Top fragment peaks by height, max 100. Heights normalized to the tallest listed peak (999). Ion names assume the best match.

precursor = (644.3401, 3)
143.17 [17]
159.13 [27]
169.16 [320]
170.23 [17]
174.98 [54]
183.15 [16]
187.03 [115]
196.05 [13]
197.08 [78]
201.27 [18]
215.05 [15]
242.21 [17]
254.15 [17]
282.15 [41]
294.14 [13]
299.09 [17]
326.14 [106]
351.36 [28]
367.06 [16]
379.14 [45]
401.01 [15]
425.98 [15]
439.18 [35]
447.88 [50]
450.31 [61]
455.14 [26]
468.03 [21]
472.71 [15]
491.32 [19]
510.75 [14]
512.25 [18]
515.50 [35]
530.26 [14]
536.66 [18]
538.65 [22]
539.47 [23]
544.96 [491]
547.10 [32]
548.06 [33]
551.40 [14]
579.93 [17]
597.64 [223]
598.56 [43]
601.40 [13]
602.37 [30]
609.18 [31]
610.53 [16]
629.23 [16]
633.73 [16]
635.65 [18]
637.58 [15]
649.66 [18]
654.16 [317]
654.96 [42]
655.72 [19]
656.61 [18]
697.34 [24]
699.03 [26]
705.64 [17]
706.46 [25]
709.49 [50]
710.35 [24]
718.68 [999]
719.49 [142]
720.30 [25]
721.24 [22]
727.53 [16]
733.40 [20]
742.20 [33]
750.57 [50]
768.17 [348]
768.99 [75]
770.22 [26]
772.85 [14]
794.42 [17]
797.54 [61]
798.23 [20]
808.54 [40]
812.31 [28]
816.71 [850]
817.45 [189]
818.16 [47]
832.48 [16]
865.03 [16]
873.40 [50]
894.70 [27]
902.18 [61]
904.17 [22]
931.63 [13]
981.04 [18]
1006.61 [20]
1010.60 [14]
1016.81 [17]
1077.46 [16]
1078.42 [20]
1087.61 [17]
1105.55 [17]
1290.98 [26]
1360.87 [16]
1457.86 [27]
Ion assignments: 174.98 -> y1 +R, 447.88 -> y6 2+, 548.06 -> y8 2+ +AE, 597.64 -> y9 2+ +V, 654.16 -> y10 2+ +I, 718.68 -> y11 2+ +E, 768.17 -> y12 2+ +V, 816.71 -> y13 2+ +P, 544.96 -> y13 3+, 187.03 -> b2 +EG, 709.49 -> y11-H2O 2+, 169.16 -> b2-H2O, 282.15 -> b3-H2O, 379.14 -> b4-H2O, 699.03 -> b13-H2O 2+
Candidate peptides: {"EGLPVEIVAEFETWRR": "high, 99%"}
PTMs: none | Precursor mass error: +1.9 ppm | Bond coverage: 9 of 15 | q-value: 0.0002 | Residues whose order the peaks leave open: E1-G2, A9-E10, F11-R15

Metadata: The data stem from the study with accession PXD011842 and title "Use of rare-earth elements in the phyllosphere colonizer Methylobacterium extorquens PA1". Sample organism: Methylorubrum extorquens PA1. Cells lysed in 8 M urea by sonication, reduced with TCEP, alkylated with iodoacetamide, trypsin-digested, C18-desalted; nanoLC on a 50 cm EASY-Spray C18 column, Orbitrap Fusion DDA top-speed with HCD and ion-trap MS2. Conditions of this sample: strain: PA1; material: bacterial cells. The proteins underwent trypsin digestion. Fragment spectra were generated by HCD and measured on Orbitrap Fusion. Fragment masses are of low resolution, good to about 0.5 m/z.